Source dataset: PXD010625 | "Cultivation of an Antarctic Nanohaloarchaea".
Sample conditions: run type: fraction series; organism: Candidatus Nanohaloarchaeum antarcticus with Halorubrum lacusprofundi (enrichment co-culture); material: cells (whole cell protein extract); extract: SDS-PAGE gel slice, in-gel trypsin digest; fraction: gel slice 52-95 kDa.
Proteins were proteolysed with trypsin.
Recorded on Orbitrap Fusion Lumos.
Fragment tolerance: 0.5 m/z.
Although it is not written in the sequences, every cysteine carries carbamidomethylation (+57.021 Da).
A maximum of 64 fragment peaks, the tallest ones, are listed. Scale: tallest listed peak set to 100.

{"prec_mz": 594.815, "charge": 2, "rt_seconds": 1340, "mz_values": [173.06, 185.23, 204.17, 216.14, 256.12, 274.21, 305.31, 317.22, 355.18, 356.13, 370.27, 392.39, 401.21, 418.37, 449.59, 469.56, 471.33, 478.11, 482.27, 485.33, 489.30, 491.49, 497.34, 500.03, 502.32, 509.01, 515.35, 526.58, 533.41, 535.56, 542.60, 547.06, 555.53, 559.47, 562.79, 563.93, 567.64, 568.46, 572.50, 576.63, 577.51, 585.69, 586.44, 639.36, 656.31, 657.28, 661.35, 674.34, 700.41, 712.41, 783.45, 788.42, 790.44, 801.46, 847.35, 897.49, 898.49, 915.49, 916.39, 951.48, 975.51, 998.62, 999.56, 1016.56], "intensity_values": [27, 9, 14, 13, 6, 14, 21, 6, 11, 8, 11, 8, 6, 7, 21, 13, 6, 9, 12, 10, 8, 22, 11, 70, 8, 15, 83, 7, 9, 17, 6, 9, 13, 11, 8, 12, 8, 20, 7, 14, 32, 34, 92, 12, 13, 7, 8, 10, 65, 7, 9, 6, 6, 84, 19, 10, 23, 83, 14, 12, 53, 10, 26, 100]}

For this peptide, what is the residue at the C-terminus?
K = lysine.

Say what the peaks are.
204.17: y2 +GK; 305.31: y3 +T; 418.37: y4 +L; 515.35: y5 +P; 700.41: y7 +NA; 801.46: y8 +T; 915.49: y9 +N; 1016.56: y10 +T; 509.01: y10 2+; 173.06: b2 +TA; 274.21: b3 +T; 489.30: b5 +NT; 674.34: b7 +NA; 497.34: y5-H2O; 783.45: y8-H2O; 897.49: y9-H2O; 898.49: y9-NH3; 999.56: y10-NH3; 256.12: b3-H2O; 370.27: b4-H2O; 471.33: b5-H2O; 656.31: b7-H2O; 585.69: p-H2O 2+; 916.39: y9 13C

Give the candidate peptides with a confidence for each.
TATNTNAPLTGK
Confidence: firm
Other contenders: none in contention

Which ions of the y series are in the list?
y2, y3, y4, y5, y7, y8, y9 and y10.

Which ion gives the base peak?
m/z 1016.56 = y10; the last 10 residues (TNTNAPLTGK), charge 1+.